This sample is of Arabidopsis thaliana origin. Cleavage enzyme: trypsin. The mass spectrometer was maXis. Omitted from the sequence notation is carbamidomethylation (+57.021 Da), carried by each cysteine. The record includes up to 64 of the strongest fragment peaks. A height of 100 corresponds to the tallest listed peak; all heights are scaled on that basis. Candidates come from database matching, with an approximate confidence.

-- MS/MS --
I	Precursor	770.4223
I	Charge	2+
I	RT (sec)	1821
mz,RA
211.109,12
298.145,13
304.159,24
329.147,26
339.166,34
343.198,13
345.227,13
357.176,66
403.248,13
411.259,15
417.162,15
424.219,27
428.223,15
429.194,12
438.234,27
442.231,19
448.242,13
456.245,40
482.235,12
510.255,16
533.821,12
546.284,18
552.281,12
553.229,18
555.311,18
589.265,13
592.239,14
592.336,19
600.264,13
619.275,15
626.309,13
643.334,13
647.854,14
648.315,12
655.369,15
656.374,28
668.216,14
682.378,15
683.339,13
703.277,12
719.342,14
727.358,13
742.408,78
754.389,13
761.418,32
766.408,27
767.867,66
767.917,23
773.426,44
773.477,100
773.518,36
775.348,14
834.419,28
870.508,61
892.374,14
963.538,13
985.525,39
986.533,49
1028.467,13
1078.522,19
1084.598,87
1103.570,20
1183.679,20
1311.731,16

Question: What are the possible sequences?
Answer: EVQVVDKPVIEER [0.99]

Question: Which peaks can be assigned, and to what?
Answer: 304.159 -> y2; 546.284 -> y4; 742.408 -> y6; 870.508 -> y7; 985.525 -> y8; 1084.598 -> y9; 1183.679 -> y10; 592.336 -> y10^2; 1311.731 -> y11; 656.374 -> y11^2; 357.176 -> b3; 456.245 -> b4; 555.311 -> b5; 448.242 -> b8^2; 647.854 -> y11-NH3^2; 211.109 -> b2-H2O; 339.166 -> b3-H2O; 438.234 -> b4-H2O; 761.418 -> precursor-H2O^2; 343.198 -> internal-VDK; 442.231 -> internal-QVVD

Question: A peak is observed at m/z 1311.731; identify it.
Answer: The ion y11 gives the peak at m/z 1311.731; it corresponds to the last 11 residues (QVVDKPVIEER), charge 1+.

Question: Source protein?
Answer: (thale cress) hypothetical protein (AT9943_LOCUS13182, A0A7G2EV83), residues 339 to 351; number of other genes with the same peptide: 3.